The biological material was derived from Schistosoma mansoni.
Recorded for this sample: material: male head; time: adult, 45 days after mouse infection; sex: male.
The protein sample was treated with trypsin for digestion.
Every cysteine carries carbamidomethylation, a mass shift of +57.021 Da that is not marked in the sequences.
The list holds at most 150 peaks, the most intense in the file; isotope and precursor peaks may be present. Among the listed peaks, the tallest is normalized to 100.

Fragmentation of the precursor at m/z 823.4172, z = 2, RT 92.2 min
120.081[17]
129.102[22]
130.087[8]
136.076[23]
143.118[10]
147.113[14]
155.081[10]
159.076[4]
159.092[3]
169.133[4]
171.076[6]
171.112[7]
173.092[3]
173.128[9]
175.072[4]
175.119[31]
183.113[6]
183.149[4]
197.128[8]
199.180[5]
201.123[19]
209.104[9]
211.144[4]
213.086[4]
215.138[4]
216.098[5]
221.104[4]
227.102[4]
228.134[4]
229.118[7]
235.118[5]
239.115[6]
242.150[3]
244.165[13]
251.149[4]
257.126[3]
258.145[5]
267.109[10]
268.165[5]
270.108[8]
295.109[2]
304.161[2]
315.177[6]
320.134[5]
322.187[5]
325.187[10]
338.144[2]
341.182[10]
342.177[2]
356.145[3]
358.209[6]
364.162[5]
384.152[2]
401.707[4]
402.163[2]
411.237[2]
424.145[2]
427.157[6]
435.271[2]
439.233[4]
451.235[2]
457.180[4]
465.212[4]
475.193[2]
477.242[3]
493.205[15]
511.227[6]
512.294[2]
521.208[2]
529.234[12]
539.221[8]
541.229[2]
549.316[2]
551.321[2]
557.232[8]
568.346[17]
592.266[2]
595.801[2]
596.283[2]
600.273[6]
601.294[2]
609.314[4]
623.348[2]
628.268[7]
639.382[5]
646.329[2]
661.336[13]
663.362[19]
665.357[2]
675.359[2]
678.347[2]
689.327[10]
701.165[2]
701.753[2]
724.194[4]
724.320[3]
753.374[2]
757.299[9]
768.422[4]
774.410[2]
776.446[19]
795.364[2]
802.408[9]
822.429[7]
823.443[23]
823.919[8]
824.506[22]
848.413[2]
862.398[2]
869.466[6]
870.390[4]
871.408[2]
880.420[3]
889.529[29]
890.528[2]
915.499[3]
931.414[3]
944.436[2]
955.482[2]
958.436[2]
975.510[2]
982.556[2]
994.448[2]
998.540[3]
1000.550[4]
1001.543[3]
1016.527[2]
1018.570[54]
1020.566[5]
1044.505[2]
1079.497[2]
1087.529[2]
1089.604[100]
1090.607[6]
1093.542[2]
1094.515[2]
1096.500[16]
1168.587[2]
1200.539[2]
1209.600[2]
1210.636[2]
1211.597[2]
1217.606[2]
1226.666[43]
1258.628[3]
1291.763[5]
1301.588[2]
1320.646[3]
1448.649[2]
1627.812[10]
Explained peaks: 175.119 is y1+ | 322.187 is y2+ | 435.271 is y3+ | 549.316 is y4+ | 663.362 is y5+ | 776.446 is y6+ | 889.529 is y7+ | 1018.570 is y8+ | 1089.604 is y9+ | 1226.666 is y10+ | 175.072 is b2+ | 557.232 is b6+ | 628.268 is b7+ | 870.390 is b9+ | 646.329 is y5-NH3+ | 1000.550 is y8-H2O+ | 402.163 is b5-H2O+ | 539.221 is b6-H2O+ | 1079.497 is b11-H2O+ | 529.234 is a6+ | 600.273 is a7+ | 209.104 is internal-HA | 221.104 is internal-TH-H2O | 228.134 is internal-IN | 239.115 is internal-TH | 320.134 is internal-HAE-H2O | 338.144 is internal-HAE | 342.177 is internal-INN | 120.081 is immonium F | 890.528 is y7+ M+1 | 1090.607 is y9+ M+1
Ranked matches: {"SSGSTHAELINNLFR": "almost certain, 99%"}
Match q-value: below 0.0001; Stretches of unproven order: G3-T5